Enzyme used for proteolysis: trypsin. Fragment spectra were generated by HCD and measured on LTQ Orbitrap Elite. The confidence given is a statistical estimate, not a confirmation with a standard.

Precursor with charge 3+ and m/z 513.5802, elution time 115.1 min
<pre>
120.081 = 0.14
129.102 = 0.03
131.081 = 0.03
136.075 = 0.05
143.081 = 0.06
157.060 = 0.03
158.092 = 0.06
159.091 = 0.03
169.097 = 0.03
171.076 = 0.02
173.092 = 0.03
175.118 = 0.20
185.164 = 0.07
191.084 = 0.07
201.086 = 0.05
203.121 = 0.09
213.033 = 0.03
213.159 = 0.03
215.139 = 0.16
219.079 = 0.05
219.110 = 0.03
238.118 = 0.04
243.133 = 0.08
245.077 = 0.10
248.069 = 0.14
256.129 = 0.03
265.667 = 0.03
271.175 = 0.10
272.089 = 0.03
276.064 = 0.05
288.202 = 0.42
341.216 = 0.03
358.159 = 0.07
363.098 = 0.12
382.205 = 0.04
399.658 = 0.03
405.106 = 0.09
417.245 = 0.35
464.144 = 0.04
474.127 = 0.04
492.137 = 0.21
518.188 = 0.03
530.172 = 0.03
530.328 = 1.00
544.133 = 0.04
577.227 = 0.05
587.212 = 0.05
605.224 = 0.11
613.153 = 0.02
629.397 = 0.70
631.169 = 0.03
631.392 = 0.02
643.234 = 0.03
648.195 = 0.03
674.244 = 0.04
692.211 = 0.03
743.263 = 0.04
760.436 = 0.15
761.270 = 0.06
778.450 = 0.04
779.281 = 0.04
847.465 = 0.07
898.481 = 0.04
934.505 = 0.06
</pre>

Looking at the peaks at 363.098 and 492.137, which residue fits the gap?
Here the gap is 129.039, a match for glutamate (E) with its residue mass of 129.043.

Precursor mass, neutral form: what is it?
Subtract 1.00728 from the m/z and multiply the result by 3: 1537.719 Da.

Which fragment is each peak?
175.118 is y1 +R; 288.202 is y2 +L; 417.245 is y3 +E; 530.328 is y4 +L; 265.667 is y4^2; 629.397 is y5 +V; 760.436 is y6 +M; 847.465 is y7 +S; 934.505 is y8 +S; 248.069 is b2 +SC[Carbamidomethyl]; 363.098 is b3 +D; 492.137 is b4 +E; 605.224 is b5 +L; 779.281 is b7 +SS; 158.092 is y1-NH3; 271.175 is y2-NH3; 474.127 is b4-H2O; 587.212 is b5-H2O; 674.244 is b6-H2O; 761.270 is b7-H2O; 464.144 is a4; 577.227 is a5; 185.164 is internal VL-CO; 191.084 is internal SM-CO; 213.159 is internal VL; 215.139 is internal EL-CO; 219.079 is internal SM; 243.133 is internal EL; 245.077 is internal DE; 276.064 is internal C[Carbamidomethyl]D; 358.159 is internal DEL; 405.106 is internal C[Carbamidomethyl]DE; 518.188 is internal C[Carbamidomethyl]DEL

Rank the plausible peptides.
SC[Carbamidomethyl]DELSSMVLELR
Match confidence: 99%

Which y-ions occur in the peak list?
y1, y2, y3, y4, y5, y6, y7 and y8.

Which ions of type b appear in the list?
b2, b3, b4, b5 and b7.